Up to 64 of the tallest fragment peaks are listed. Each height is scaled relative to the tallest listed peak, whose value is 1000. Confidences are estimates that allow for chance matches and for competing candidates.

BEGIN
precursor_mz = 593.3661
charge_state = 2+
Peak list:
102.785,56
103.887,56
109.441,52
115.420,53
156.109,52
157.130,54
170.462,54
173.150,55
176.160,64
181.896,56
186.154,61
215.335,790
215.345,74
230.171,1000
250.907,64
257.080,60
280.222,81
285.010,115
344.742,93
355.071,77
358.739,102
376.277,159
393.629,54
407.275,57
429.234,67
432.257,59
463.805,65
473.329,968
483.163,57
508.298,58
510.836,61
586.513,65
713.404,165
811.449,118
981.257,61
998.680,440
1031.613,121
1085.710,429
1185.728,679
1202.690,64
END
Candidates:
1. (tmt)-LGPDTPK(tmt) | 0.85
2. none of these | 0.15
Modified residues: a TMT 6/10/11-plex tag on the N-terminus and a TMT 6/10/11-plex tag on K7
Elemental formula: C48[13C]8H94N10[15N]2O15
Calculated monoisotopic mass: 1184.7171 Da
Matched intensity: 44%
Taxon: Homo sapiens
Measured neutral mass: 1184.718 Da
Residues the ladder does not order: L1-T5
Peak labels: [(230.171, "cleaved tag"), (376.277, "y1"), (473.329, "y2"), (713.404, "b5"), (1185.728, "precursor")]

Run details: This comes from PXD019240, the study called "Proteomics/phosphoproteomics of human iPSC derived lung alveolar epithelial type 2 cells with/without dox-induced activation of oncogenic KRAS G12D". The sample was obtained from Homo sapiens. Experimental condition: strain: iPSC line with NKX2-1 GFP and SFTPC tdTomato reporters; material: iPSC-derived alveolar epithelial type 2 cells; genotype: doxycycline-inducible KRAS G12D in AAVS1; extract: whole proteome; tmt mix: doxycycline vs vehicle. The digestion used trypsin. The mass spectrometer used for acquisition was Q Exactive HF-X. The peak lists were processed by MaxQuant, which moves fragments of known charge to their 1+ m/z.